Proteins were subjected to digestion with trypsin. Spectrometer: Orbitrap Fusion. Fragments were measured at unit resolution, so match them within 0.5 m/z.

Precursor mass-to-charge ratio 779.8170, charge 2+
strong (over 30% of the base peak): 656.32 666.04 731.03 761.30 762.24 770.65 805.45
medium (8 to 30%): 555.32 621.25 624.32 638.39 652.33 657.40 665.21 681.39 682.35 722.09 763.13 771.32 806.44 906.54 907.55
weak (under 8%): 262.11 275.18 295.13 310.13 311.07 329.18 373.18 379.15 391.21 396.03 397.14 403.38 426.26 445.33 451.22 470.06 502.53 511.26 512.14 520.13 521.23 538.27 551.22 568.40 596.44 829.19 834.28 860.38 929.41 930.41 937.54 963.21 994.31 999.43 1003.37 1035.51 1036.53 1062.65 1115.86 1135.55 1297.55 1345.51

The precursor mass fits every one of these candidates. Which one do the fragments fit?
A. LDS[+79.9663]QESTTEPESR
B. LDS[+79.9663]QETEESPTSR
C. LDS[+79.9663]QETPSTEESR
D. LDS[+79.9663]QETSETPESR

C
How many b and y ions match? 7 for A, 8 for B, 11 for C and 9 for D.

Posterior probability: 90%
Explained peaks:
262.11: y2
391.21: y3
520.13: y4
621.25: y5
805.45: y7
403.38: y7²⁺
906.54: y8
1035.51: y9
666.04: y11²⁺
396.03: b3
1297.55: b11
373.18: y3-H2O
379.15: b3-NH3
426.26: b4-H3PO4
555.32: b5-H3PO4
656.32: b6-H3PO4
834.28: b7-NH3
731.03: precursor-H3PO4²⁺
770.65: precursor-H2O²⁺
657.40: b6-H3PO4 isotope
806.44: y7 isotope
907.55: y8 isotope